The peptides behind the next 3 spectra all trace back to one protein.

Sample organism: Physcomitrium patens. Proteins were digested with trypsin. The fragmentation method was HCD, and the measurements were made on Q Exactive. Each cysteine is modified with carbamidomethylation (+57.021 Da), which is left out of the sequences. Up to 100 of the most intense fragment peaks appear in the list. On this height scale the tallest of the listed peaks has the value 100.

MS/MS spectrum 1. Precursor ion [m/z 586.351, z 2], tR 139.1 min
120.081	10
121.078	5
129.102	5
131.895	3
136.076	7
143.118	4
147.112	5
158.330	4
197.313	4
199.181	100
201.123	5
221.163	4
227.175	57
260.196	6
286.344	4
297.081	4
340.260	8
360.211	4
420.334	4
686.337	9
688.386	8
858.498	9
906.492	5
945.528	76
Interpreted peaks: y1-H2O = 129.102; y1 = 147.112; a2 = 199.181; int IS = 201.123; b2 = 227.175; y2 = 260.196; y6 = 688.386; y8 = 858.498; y9 = 945.528
Best candidate: LISGLEEAVLK
Reliability: 99%
Alternative assignments: none close

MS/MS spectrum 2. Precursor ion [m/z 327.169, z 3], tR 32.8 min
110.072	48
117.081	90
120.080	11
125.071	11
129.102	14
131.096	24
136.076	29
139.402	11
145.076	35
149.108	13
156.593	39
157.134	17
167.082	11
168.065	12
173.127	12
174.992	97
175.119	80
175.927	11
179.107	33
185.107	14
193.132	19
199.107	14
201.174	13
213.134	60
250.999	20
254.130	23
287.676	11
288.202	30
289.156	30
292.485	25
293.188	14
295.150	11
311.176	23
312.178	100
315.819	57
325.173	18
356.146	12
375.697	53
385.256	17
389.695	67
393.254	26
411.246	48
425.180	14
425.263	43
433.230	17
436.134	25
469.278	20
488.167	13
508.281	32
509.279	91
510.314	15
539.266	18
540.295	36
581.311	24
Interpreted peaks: imm(H) = 110.072; y2²⁺ = 156.593; y1 = 175.119; y7³⁺ = 289.156; y2-NH3 = 295.150; y5-H2O²⁺ = 311.176; y2 = 312.178; int PEE = 356.146; y6-H2O²⁺ = 375.697; y3 = 411.246; y7²⁺ = 433.230; y4 = 510.314
Best candidate: NPEEVVHR
Reliability: 98%
Alternative assignments: none close

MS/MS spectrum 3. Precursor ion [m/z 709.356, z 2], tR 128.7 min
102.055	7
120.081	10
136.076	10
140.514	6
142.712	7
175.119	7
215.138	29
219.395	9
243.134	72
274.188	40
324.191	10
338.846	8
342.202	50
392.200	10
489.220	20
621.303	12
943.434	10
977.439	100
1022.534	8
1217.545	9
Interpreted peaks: a1 = 102.055; y1 = 175.119; a2 = 215.138; b2 = 243.134; y2 = 274.188; b3-H2O = 324.191; b3 = 342.202; y9²⁺ = 489.220; y5 = 621.303; y9 = 977.439
Best candidate: ELVVPGSDTMDVR
Reliability: 99%
Alternative assignments: none close

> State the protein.
CCT-theta (LOC112292691, A9U1I5).

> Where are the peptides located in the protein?
LISGLEEAVLK (22-32), ELVVPGSDTMDVR (147-159), NPEEVVHR (160-167).

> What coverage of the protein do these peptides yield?
Covered residues: 32/548 (6%).